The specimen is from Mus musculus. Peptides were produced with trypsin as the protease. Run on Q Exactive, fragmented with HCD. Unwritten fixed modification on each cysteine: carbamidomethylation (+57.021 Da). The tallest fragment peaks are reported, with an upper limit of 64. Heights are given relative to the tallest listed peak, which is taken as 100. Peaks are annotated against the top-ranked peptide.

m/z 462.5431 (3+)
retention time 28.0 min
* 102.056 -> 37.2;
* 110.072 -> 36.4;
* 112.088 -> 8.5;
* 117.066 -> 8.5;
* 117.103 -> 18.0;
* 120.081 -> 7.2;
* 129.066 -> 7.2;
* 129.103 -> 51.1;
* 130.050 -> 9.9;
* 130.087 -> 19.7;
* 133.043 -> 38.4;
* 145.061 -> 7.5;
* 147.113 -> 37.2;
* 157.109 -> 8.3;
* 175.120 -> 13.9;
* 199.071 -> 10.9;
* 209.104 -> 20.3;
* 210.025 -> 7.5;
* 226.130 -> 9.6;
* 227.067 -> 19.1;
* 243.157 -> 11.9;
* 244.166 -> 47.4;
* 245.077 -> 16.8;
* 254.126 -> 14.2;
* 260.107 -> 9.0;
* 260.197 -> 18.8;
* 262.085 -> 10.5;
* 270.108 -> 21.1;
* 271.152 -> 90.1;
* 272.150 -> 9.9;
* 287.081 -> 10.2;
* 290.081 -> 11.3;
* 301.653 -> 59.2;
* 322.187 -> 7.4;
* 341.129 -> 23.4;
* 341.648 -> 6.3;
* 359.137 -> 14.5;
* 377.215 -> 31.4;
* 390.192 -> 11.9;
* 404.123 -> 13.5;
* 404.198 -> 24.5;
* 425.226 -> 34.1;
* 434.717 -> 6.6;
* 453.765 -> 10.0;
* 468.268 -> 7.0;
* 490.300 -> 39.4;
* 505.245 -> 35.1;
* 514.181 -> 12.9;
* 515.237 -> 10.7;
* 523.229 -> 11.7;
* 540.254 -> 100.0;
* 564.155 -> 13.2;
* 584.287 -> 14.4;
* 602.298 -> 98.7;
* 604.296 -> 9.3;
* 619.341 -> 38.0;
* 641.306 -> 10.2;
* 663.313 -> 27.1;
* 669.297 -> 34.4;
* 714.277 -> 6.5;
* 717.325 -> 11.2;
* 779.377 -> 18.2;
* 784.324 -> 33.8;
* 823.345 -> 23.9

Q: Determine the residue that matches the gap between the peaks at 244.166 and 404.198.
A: Delta = 160.032; match: cysteine (C) with carbamidomethylation (residue mass 160.031).

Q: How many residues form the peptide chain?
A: Its length is 12 residues.

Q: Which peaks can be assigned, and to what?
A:
| m/z | ion |
|---|---|
| 147.113 | y1 +K |
| 244.166 | y2 +P |
| 404.198 | y3 +C |
| 505.245 | y4 +T |
| 602.298 | y5 +P |
| 301.653 | y5++ |
| 717.325 | y6 +D |
| 271.152 | b2 +RN |
| 425.226 | b4 +PG |
| 540.254 | b5 +D |
| 669.297 | b6 +E |
| 784.324 | b7 +D |
| 129.103 | y1-H2O |
| 130.087 | y1-NH3 |
| 584.287 | y5-H2O |
| 254.126 | b2-NH3 |
| 523.229 | b5-NH3 |
| 243.157 | a2 |
| 641.306 | a6 |
| 227.067 | DE-H2O internal |
| 245.077 | DE internal |
| 262.085 | TC internal |
| 270.108 | PGD internal |
| 341.129 | PTC-H2O internal |
| 359.137 | PTC internal |
| 514.181 | PGDED internal |
| 102.056 | immonium E |
| 112.088 | immonium R-NH3 |
| 133.043 | immonium C(cam) |

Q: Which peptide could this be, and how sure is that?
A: {"RNPGDEDPTCPK": 0.99}